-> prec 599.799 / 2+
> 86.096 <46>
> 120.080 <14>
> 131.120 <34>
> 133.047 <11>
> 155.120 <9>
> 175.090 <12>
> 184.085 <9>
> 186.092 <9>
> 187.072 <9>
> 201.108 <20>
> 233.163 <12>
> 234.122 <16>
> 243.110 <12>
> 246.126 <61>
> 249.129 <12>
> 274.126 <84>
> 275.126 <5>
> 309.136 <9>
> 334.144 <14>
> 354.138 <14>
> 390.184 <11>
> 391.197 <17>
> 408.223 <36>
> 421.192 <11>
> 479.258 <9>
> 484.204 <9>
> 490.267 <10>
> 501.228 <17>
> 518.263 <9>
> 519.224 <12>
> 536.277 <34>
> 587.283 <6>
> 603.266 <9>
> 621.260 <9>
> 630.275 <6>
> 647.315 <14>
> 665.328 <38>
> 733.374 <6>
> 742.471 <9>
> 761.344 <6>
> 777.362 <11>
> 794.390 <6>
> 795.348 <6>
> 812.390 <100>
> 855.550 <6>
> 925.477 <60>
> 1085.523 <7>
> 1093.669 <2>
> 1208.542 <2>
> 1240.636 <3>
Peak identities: y3 +NFK (408.223) | y4 +A (479.258) | y5 +G (536.277) | y6 +E (665.328) | y7 +F (812.390) | y8 +L (925.477) | y9 +C[Carbamidomethyl] (1085.523) | b2 +LC[Carbamidomethyl] (274.126) | y3-NH3 (391.197) | y6-H2O (647.315) | y7-H2O (794.390) | a2 (246.126) | internal-EG (187.072) | internal-GAN (243.110) | internal-C[Carbamidomethyl]LF (421.192) | L/I immonium (86.096) | F immonium (120.080)
Sequence: LC[Carbamidomethyl]LFEGANFK
Assignment confidence: near certain
Alternatives: n/a
Formula: C55H83N13O15S
Calculated monoisotopic mass: 1197.5852 Da
Cleavages seen: 7 of 9
From protein: Beta-crystallin B1 (CRYBB1, P07318)
Protein positions: 152-161
Organism: Bos taurus
Precursor neutral mass: 1197.583 Da

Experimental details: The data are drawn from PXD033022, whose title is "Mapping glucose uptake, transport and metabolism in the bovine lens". The analysed material came from Bos taurus. Protein cleavage by trypsin. Which instrument? TripleTOF 5600.